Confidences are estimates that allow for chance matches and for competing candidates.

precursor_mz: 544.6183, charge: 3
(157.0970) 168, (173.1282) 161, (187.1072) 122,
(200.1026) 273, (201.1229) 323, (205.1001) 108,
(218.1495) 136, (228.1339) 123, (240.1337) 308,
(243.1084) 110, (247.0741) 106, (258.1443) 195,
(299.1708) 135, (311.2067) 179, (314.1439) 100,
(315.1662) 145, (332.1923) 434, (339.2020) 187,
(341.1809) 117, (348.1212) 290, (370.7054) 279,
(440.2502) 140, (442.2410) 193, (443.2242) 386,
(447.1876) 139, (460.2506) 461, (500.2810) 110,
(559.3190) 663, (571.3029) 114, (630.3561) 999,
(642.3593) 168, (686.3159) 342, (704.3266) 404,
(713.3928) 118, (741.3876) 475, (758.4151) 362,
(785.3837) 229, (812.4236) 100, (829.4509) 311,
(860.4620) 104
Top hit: VGTVTMDVAQAVQNAK (confidence 99%)
PTMs: none
Chemical formula: C68H118N20O24S
Precursor mass error: -1.1 ppm
Explained intensity: 84%
Cleavages seen: 10 of 15
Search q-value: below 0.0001
Neutral mass: 1630.833 Da
Assigned peaks:
218.1495 y2
332.1923 y3
460.2506 y4
559.3190 y5
630.3561 y6
758.4151 y7
829.4509 y8
157.0970 b2
258.1443 b3
704.3266 b7
201.1229 y2-NH3
315.1662 y3-NH3
442.2410 y4-H2O
443.2242 y4-NH3
741.3876 y7-NH3
812.4236 y8-NH3
240.1337 b3-H2O
339.2020 b4-H2O
440.2502 b5-H2O
686.3159 b7-H2O
785.3837 b8-H2O
200.1026 AQ internal
228.1339 VQ internal
243.1084 QN internal
247.0741 MD internal
299.1708 VAQ internal
314.1439 QNA internal
348.1212 TMD internal
447.1876 VTMD internal

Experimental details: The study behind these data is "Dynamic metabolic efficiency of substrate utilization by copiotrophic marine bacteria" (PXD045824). Species listed for the study: Alteromonas macleodii and Ruegeria pomeroyi DSS-3. Sample details: strain: DSS-3; material: cells; medium: acetate. Digestion of the proteins employed trypsin. Spectra were acquired on Orbitrap Fusion.